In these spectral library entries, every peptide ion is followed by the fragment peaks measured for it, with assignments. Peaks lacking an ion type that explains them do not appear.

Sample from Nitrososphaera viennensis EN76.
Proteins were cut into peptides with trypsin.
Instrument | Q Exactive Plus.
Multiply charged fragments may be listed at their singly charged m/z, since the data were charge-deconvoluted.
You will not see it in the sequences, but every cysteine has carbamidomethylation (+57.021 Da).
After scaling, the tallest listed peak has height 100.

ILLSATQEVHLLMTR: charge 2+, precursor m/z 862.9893
159.075 = 4 [internal SA]
175.119 = 10 [y1]
199.180 = 58 [a2]
201.122 = 9 [internal LS]
227.175 = 100 [b2]
314.206 = 6 [internal LLS]
340.260 = 15 [b3]
407.206 = 17 [y3]
427.288 = 7 [b4]
520.291 = 24 [y4]
633.373 = 12 [y5]
693.370 = 8 [y12(2+)]
749.905 = 24 [y13(2+)]
770.435 = 54 [y6]
869.498 = 18 [y7]
998.539 = 30 [y8]
1126.594 = 27 [y9]
1227.645 = 51 [y10]
1298.689 = 32 [y11]
1385.722 = 83 [y12]
1498.796 = 24 [y13]
1724.974 = 42 [precursor]
Estimated probability: 0.99

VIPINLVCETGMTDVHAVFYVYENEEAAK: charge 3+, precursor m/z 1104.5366
228.135 = 30 [internal IN]
289.187 = 4 [y3]
310.212 = 8 [b3]
325.187 = 100 [internal PIN]
327.202 = 30 [internal NLV]
418.229 = 8 [y4]
438.271 = 86 [internal IPIN]
509.344 = 6 [a5]
520.312 = 8 [b5-NH3]
537.337 = 43 [b5]
661.314 = 10 [y6]
790.353 = 10 [y7]
826.398 = 4 [y14-H2O(2+)]
953.420 = 39 [y8]
1052.490 = 23 [y9]
1086.996 = 4 [y19(2+)]
1215.548 = 44 [y10]
1273.548 = 5 [y22-NH3(2+)]
1282.068 = 41 [y22(2+)]
1362.626 = 53 [y11]
1461.681 = 45 [y12]
1532.733 = 33 [y13]
1669.783 = 9 [y14]
2563.100 = 62 [y22]
2662.176 = 87 [y23]
3099.424 = 39 [y27]
Estimated probability: 0.99

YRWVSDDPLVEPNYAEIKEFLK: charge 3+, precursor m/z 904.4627
201.123 = 1 [internal VE-CO]
211.145 = 2 [internal PL]
212.103 = 11 [internal PN]
229.119 = 2 [internal VE]
260.196 = 5 [y2]
326.171 = 1 [internal DPL]
375.167 = 5 [internal PNY]
407.265 = 3 [y3]
439.257 = 2 [internal PLVE]
446.203 = 1 [internal PNYA]
461.703 = 4 [b7(2+)]
518.296 = 2 [y4-H2O]
536.307 = 4 [y4]
575.245 = 5 [internal PNYAE]
605.321 = 5 [b4]
664.404 = 7 [y5]
667.855 = 2 [y11-NH3(2+)]
680.834 = 1 [b11(2+)]
688.332 = 5 [internal PNYAEI]
731.882 = 5 [y12-H2O(2+)]
777.485 = 3 [y6]
807.382 = 8 [b6]
906.528 = 8 [y7]
922.406 = 64 [b7]
977.571 = 15 [y8]
1019.457 = 28 [b8]
1104.543 = 11 [a9]
1132.544 = 60 [b9]
1140.632 = 12 [y9]
1231.610 = 19 [b10]
1254.675 = 6 [y10]
1332.658 = 3 [a11]
1334.689 = 8 [y11-NH3]
1351.725 = 100 [y11]
1360.655 = 52 [b11]
1463.759 = 3 [y12-NH3]
1480.771 = 18 [y12]
1579.842 = 5 [y13]
Estimated probability: 0.99